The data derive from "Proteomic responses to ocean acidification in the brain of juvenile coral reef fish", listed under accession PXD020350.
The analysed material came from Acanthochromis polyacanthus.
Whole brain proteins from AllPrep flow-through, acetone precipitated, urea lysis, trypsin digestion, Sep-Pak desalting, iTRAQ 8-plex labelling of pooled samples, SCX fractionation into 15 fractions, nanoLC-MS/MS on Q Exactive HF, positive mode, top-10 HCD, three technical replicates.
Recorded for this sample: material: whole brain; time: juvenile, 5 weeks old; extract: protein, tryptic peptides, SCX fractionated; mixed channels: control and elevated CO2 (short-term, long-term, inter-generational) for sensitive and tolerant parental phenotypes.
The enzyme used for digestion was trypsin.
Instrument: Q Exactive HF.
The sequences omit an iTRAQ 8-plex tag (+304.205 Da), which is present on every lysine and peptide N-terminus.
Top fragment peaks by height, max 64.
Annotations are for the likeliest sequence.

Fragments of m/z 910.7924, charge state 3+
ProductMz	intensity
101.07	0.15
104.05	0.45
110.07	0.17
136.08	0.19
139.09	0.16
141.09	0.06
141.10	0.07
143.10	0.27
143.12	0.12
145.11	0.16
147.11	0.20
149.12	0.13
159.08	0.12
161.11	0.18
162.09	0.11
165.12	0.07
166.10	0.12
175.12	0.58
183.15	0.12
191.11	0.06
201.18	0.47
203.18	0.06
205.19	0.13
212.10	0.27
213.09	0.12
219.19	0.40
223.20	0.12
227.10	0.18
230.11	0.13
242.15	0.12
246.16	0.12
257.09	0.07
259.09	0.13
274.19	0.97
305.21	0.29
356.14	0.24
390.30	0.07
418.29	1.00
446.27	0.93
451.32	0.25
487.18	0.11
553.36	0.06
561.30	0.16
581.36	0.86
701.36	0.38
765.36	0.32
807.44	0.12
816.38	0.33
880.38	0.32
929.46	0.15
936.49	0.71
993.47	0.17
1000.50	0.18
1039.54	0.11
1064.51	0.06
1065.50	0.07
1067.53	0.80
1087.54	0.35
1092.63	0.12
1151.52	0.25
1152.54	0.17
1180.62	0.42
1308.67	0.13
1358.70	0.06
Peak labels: 175.12 [y1 +R], 246.16 [y2 +A], 446.27 [y4 +SI], 561.30 [y5 +N(+0.98)], 765.36 [y7 +GM(+15.99)], 880.38 [y8 +D], 993.47 [y9 +I], 1064.51 [y10 +A], 1151.52 [y11 +S], 418.29 [b1 +I], 581.36 [b2 +Y], 936.49 [b5 +PEE], 1067.53 [b6 +M], 1180.62 [b7 +I], 1308.67 [b8 +Q], 701.36 [y7-CH4SO], 929.46 [y9-CH4SO], 1000.50 [y10-CH4SO], 1087.54 [y11-CH4SO], 1358.70 [y14-CH4SO], 390.30 [a1], 553.36 [a2], 1039.54 [a6], 159.08 [int. TG], 212.10 [int. QT-H2O], 227.10 [int. PE], 230.11 [int. QT], 242.15 [int. IQ], 259.09 [int. EE], 356.14 [int. PEE], 487.18 [int. PEEM], 101.07 [Q immonium], 104.05 [M immonium], 136.08 [Y immonium], 305.21 [tag ion]
Proposed sequence: IYPEEMIQTGISAIDGM(+15.99)N(+0.98)SIAR (confidence 99%)
Elemental formula: C110[13C]7H192N29[15N]O40S2
Monoisotopic mass: 2729.3559 Da
Error: -0.2 ppm
Matched intensity: 66%
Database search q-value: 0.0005
Residues whose order the peaks leave open: P3-E5, T9-I11, G16-M17, S19-I20